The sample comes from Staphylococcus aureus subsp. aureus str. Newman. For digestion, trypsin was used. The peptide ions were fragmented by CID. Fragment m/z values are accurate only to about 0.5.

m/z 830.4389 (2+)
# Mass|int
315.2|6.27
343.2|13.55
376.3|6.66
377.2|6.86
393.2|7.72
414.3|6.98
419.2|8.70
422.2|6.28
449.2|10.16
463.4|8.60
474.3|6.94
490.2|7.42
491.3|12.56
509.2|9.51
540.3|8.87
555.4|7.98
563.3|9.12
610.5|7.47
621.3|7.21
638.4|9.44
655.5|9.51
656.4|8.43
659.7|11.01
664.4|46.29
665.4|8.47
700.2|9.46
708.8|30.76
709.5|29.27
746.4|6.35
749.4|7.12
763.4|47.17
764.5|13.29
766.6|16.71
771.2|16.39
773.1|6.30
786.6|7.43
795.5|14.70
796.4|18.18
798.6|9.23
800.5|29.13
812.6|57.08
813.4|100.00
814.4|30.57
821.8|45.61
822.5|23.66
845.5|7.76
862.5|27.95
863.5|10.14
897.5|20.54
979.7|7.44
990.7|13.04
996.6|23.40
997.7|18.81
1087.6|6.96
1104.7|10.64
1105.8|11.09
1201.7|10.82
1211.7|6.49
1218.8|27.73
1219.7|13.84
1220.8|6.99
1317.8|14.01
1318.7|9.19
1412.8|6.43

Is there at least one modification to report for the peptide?
No, none.

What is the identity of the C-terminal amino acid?
The residue is lysine (K).

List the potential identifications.
GADVVNNKVVTNSNTK
Est. probability: 0.99

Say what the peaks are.
763.4 -> y7; 664.4 -> y6; 821.8 -> p-H2O++; 708.8 -> y13++; 862.5 -> y8; 1218.8 -> y11; 996.6 -> b10; 897.5 -> b9; 997.7 -> b10 M+1; 766.6 -> y14++; 1317.8 -> y12; 1219.7 -> y11 M+1; 343.2 -> b4; 764.5 -> y7 M+1; 990.7 -> y9; 1201.7 -> y11-NH3; 1104.7 -> y10; 449.2 -> y4; 863.5 -> y8 M+1; 1318.7 -> y12 M+1; 563.3 -> y5; 665.4 -> y6 M+1; 845.5 -> y8-NH3; 979.7 -> b10-NH3; 414.3 -> a5; 1087.6 -> y10-NH3; 1211.7 -> b12; 1412.8 -> b14; 746.4 -> y7-NH3; 315.2 -> a4

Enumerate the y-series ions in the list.
y4, y5, y6, y7, y8, y9, y10, y11, y12, y13 and y14.

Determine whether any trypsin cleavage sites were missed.
1 left uncut: after K8.

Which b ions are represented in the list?
b4, b9, b10, b12 and b14.

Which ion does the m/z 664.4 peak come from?
The peak at m/z 664.4 is y6: the last 6 residues (TNSNTK), charge 1+.